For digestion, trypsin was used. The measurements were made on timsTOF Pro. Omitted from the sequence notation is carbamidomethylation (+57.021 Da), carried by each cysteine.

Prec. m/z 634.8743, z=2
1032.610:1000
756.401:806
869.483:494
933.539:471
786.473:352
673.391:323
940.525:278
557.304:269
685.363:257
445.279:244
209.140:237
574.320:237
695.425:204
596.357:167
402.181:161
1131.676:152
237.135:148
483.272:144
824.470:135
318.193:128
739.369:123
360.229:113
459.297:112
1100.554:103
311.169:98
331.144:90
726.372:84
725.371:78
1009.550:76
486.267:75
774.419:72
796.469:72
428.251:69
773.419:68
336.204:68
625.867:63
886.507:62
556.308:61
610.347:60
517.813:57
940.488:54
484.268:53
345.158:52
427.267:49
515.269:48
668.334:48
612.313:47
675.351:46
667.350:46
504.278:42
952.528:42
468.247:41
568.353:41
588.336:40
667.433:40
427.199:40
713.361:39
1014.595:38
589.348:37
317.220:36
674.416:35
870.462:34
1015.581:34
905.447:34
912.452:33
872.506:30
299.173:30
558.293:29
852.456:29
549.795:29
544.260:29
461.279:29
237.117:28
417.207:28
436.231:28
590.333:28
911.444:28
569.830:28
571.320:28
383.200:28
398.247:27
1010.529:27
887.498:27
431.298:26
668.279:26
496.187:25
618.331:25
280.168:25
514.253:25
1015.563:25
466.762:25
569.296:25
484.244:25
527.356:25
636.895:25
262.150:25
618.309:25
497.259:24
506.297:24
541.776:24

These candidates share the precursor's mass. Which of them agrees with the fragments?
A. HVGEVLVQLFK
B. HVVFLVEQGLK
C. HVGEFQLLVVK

HVVFLVEQGLK, listed as B. b and y ions with a match: 3 for A, 16 for B and 3 for C.

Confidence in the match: 0.99
Peak assignments:
y3	317.220
y4	445.279
y5	574.320
y6	673.391
y7	786.473
y8	933.539
y9	1032.610
y10	1131.676
b2	237.135
b3	336.204
b4	483.272
b5	596.357
b6	695.425
b7	824.470
b8	952.528
b9	1009.550
y4-H2O	427.267
y4-NH3	428.251
y5-H2O	556.308
y9-H2O	1014.595
y9-NH3	1015.581
b3-H2O	318.193
a2	209.140
a6	667.433
a7	796.469
precursor-H2O 2+	625.867
internal-QGL	299.173
internal-VFL	360.229
internal-VVFL	459.297